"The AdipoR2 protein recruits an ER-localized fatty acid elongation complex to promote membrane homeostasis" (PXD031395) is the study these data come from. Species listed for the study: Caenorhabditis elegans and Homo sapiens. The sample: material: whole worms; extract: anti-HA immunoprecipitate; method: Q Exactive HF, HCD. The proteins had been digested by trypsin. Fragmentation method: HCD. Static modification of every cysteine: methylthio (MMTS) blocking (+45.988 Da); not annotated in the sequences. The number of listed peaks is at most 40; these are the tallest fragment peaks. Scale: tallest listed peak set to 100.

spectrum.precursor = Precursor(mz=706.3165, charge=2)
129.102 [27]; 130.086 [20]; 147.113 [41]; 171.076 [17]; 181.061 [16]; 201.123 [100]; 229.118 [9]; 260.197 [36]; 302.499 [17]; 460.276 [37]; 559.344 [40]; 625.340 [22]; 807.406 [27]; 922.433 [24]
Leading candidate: DLNM(+15.99)DCVVAEIK, confident
Mods: oxidation on M4
Elemental formula: C57H98N14O21S3
Theoretical neutral mass: 1410.6193 Da
Precursor neutral mass: 1410.618 Da
Stretches of unproven order: D1-L2, N3-M4, C6-V7, A9-E10
Fragment matches: a(2)+ (201.123), y(1)+ (147.113), y(5)+ (559.344), y(4)+ (460.276), y(2)+ (260.197), y(7)+ (807.406), y(1)-H2O+ (129.102), y(8)+ (922.433), y(1)-NH3+ (130.086), b(2)+ (229.118)